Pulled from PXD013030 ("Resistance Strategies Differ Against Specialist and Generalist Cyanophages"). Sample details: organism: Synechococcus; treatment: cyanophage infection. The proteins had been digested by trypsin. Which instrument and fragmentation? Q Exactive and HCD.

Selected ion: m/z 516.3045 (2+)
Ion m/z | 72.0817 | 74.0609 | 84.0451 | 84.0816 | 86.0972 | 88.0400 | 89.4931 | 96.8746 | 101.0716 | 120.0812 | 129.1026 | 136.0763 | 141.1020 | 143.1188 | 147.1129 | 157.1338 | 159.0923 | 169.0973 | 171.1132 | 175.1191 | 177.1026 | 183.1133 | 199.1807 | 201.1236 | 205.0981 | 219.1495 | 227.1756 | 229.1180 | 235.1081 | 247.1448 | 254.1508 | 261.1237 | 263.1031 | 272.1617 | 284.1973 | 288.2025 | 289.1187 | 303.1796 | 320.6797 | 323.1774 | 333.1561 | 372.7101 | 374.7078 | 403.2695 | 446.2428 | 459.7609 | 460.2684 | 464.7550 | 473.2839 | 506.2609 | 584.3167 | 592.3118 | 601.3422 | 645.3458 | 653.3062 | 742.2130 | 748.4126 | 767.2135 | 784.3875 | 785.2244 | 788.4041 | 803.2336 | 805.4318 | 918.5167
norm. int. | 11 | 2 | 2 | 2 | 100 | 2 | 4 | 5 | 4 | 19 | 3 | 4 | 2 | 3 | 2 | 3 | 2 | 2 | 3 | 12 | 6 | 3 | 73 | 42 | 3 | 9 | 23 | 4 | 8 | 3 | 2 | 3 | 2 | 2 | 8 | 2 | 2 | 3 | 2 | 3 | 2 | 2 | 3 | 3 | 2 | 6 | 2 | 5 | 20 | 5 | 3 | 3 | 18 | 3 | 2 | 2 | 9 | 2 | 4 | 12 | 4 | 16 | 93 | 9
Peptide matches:
- LLGFQGLQR	confident
PTMs: none; Molecular formula: C47H78N14O12; Theoretical neutral mass: 1030.5924 Da; Precursor mass error: +2.0 ppm; Explained intensity: 69%; Bonds covered: 7 of 8; Neutral mass: 1030.594 Da; Stretches of unproven order: G6-L7
Fragment annotation: 84.05 imm(Q-NH3), 86.10 imm(L/I), 101.07 imm(Q), 120.08 imm(F), 143.12 internal-LG-CO, 171.11 internal-LG, 175.12 y1+, 177.10 internal-GF-CO, 199.18 a2+, 205.10 internal-GF, 227.18 b2+, 284.20 b3+, 303.18 y2+, 333.16 internal-GFQ, 374.71 y6++, 446.24 internal-LGFQ, 459.76 y8++, 473.28 y4+, 584.32 y5-NH3+, 601.34 y5+, 748.41 y6+, 788.40 y7-NH3+, 805.43 y7+, 918.52 y8+